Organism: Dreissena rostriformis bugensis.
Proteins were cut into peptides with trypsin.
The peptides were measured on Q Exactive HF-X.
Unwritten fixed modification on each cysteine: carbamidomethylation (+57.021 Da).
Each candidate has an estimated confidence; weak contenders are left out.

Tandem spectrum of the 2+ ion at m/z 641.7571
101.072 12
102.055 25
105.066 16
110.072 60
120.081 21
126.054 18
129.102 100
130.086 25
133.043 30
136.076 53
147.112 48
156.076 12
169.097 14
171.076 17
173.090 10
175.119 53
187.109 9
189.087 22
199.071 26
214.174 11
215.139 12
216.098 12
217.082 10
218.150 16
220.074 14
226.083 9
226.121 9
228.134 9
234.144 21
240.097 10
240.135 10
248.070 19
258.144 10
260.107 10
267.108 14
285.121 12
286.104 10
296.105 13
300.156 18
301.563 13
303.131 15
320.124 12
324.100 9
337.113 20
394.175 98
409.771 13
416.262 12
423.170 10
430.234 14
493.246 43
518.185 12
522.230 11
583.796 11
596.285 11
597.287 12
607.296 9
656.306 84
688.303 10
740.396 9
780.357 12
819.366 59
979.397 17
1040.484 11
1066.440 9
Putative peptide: ESSCYYVCSK
Confidence: 99%
Modifications: only the fixed ones | Molecular formula: C53H79N13O20S2 | Mass error: -0.7 ppm | Matched intensity: 56% | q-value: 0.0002 | Observed mass: 1281.500 Da
Matched peaks: a1 (102.055) | y1-H2O (129.102) | y1-NH3 (130.086) | immonium C(cam) (133.043) | immonium Y (136.076) | y1 (147.112) | a2 (189.087) | b2-H2O (199.071) | b2 (217.082) | int. SC-CO (220.074) | y2 (234.144) | int. SC (248.070) | int. VC (260.107) | b3-H2O (286.104) | int. CY-CO (296.105) | int. CY (324.100) | y3 (394.175) | int. YVC (423.170) | y4 (493.246) | y5 (656.306) | y6 (819.366) | y7 (979.397) | y8 (1066.440)